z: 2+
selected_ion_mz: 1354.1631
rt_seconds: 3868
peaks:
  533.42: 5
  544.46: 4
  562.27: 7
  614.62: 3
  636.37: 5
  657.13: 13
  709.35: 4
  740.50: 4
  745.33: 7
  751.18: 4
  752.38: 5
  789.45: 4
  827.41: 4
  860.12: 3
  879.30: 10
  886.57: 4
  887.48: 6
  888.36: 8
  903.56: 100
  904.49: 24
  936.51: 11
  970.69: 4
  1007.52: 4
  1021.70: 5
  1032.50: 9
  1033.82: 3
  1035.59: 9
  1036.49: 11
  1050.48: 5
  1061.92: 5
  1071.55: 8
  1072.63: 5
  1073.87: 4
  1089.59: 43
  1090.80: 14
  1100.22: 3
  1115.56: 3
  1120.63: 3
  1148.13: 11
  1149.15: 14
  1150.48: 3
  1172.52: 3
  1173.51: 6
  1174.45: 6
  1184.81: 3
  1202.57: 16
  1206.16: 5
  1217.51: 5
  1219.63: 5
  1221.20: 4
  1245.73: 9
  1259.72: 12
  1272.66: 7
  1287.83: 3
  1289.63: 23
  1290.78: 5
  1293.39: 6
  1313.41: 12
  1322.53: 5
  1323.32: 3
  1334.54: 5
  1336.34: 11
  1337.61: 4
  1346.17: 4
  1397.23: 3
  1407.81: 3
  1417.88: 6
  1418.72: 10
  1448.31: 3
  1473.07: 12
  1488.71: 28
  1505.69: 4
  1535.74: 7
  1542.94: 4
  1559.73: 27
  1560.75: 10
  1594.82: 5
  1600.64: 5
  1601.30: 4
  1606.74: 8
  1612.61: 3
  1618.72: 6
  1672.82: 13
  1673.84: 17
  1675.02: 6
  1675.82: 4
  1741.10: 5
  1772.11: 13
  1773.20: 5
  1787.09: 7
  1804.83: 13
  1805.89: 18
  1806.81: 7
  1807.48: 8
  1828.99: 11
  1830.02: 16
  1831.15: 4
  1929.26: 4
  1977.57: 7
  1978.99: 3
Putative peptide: M(+15.99)VEM(+15.99)GEAVGVIAAQSIGEPGTQLTMR
Assignment confidence: strong
Also possible: none
PTMs: oxidation on M1 and oxidation on M4
Molecular formula: C112H191N31O40S3
Error: +3.3 ppm
Share of listed intensity explained: 51%
Cleavages seen: 10 of 25
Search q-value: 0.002
Stretches of unproven order: M1-V8, A13-Q14, P19-R26
Labelled peaks: y8 at 903.56, y10 at 1089.59, y14 at 1488.71, y15 at 1559.73, y8 isotope at 904.49, y12 at 1289.63, b18 isotope at 1805.89, y11 at 1202.57, b18 at 1804.83, y16 at 1672.82, y17 at 1772.11, y18 at 1828.99, b9 at 936.51, y15 isotope at 1560.75, b8 at 879.30, b14 at 1418.72, y9 at 1032.50, b10 at 1035.59, y10-18 at 1071.55, b5-18 at 562.27, b16 at 1618.72, y17 isotope at 1773.20, y12 isotope at 1290.78, y10-18 isotope at 1072.63, b12 at 1219.63, y7-17 at 789.45, b17 at 1675.82, a10 at 1007.52, b15 at 1505.69

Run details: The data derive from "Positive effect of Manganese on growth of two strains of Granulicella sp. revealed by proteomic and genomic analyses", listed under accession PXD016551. The sample material stems from Granulicella sp. The study tests how manganese, the trace element that best enhanced growth, changes the cytosolic proteome of two Acidobacteria strains (Granulicella sp. 5B5 and WH15) isolated from decaying wood. Cultures grown in PSYL5 medium with MnCl2 or without trace elements were harvested at day 4 in triplicate, and protein lanes were cut into gel slices for LC-MS/MS. Recorded for this sample: strain: 5B5; genome: CP046444; material: cells (cytosolic protein extract); time: day 4 of growth; medium: PSYL5 medium. Proteins were subjected to digestion with trypsin. Instrument: LTQ Orbitrap Velos (fragmentation by CID). Expect fragment mass errors of up to 0.5 m/z.